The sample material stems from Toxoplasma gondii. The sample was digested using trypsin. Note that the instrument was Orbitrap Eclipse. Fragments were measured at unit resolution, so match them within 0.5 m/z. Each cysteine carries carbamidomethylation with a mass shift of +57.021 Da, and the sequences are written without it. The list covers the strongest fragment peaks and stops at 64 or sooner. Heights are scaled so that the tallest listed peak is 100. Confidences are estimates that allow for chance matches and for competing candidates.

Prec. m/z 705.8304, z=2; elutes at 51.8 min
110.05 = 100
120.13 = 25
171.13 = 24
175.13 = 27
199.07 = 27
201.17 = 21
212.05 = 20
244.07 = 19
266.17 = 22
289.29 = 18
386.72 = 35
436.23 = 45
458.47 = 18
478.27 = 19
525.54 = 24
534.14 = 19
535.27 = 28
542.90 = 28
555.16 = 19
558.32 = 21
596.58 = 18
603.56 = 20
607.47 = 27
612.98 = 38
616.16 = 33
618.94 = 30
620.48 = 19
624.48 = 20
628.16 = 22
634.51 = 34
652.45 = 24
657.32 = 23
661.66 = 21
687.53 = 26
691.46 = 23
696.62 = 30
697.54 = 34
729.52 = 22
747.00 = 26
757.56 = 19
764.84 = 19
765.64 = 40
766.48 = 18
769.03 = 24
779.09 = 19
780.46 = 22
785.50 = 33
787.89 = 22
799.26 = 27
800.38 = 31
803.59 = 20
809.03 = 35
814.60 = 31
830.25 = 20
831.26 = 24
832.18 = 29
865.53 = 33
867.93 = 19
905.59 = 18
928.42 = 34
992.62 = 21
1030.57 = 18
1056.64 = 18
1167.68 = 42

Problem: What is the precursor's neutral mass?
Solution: That works out to 1409.646 Da: (m/z − 1.00728) × 2.

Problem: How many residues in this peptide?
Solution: 14 residues long.

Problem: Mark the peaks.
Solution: {"y1 +R": 175.13, "y3 +GG": 289.29, "y4 +F": 436.23, "y5 +V": 535.27, "y6 +V": 634.51, "y10": 1056.64, "y12^2+ +PA": 612.98, "b3-H2O": 266.17, "b7-H2O": 628.16, "imm. F": 120.13}

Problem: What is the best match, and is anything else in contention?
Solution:
- EGPASGM(ox)MVVFGGR (98%)

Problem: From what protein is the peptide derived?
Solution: Serine/threonine-protein phosphatase (TGME49_290170, S8GHS2), residues 225 to 238.

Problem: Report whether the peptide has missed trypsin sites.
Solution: None were missed.

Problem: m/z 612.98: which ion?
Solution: The peak at m/z 612.98 is the ion y12^2+, which here means the last 12 residues (PASGMMVVFGGR), charge 2+.